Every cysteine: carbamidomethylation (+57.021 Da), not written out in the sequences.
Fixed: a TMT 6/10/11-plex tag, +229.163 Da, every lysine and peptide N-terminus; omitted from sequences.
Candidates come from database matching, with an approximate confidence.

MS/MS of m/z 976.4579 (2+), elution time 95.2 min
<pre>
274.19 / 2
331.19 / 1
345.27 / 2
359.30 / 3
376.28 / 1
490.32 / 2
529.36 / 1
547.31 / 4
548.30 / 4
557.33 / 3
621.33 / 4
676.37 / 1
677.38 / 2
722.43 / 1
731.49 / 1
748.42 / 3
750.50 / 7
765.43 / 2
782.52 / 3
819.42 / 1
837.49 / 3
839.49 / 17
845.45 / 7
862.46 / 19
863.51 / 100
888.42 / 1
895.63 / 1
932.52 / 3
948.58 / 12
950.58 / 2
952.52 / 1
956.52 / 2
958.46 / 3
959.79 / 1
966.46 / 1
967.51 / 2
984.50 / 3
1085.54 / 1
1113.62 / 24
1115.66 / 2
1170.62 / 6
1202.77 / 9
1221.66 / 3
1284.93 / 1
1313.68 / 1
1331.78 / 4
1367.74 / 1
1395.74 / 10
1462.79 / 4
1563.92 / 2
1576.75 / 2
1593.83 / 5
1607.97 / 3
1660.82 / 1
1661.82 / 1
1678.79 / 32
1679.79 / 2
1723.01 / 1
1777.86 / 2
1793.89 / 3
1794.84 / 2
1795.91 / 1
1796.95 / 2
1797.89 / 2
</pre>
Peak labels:
y2: 274.19
b1: 359.30
b2: 490.32
y5: 557.33
b3: 621.33
b4: 750.50
y7-NH3: 765.43
y7: 782.52
b5: 837.49
y8: 839.49
y9-H2O: 950.58
b6: 984.50
b7: 1113.62
y10: 1115.66
b8: 1170.62
y11: 1202.77
y12-H2O: 1313.68
y12: 1331.78
b10: 1395.74
y13: 1462.79
y14-NH3: 1576.75
y14: 1593.83
b13-H2O: 1660.82
b13-NH3: 1661.82
b13: 1678.79
b13 isotope: 1679.79
b14: 1777.86
ID: EMMESFEGPQPADVR
Confidence in the match: secure
PTMs: only the fixed ones; Elemental formula: C80[13C]4H131N20[15N]O28S2; Mass error: -0.3 ppm; Matched intensity: 44%; Backbone bonds with an ion: 11 of 14; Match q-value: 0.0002; From protein: RNA-binding protein 5 (RBM5, P52756); Protein positions: 116-130; Neutral mass: 1950.901 Da; Order not fixed by the main ion series: P9-Q10, P11-D13

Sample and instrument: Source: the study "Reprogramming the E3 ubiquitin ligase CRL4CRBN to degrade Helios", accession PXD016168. This sample is of Homo sapiens origin. Sample details: run type: fraction series; strain: Jurkat; material: cells; health: T-cell acute lymphoblastic leukemia cell line; time: 4 hours; tmt channels: vehicle (DMSO) x3, ALV1 1 µM, ALV2 1 µM; fraction: 18. Protease: trypsin. Instrument used: Orbitrap Fusion Lumos. Fragmentation used: CID. Fragment tolerance: 0.5 m/z.